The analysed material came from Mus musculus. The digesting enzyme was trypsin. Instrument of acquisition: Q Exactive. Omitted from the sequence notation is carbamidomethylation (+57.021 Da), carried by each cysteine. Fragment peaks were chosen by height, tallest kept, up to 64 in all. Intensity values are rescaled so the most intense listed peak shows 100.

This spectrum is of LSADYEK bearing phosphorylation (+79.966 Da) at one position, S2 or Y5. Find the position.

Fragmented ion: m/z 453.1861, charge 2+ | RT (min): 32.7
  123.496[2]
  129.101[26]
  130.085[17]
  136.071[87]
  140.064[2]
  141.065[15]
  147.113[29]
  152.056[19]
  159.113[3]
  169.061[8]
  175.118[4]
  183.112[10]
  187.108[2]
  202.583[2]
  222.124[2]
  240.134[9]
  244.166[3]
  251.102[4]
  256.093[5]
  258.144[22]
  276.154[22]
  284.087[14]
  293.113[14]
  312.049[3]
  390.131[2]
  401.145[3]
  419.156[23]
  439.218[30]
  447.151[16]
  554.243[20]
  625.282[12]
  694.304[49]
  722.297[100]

Supporting ion data: y3+ at 439.218, y4+ at 554.243 and y5+ at 625.282. Fit: S2, not Y5. The site is S2: LS[Phospho]ADYEK.

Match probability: 95%
Matched peaks:
* 129.101 = y1-H2O+
* 130.085 = y1-NH3+
* 147.113 = y1+
* 183.112 = b2-H3PO4+
* 258.144 = y2-H2O+
* 276.154 = y2+
* 439.218 = y3+
* 554.243 = y4+
* 625.282 = y5+
* 694.304 = y6-H3PO4+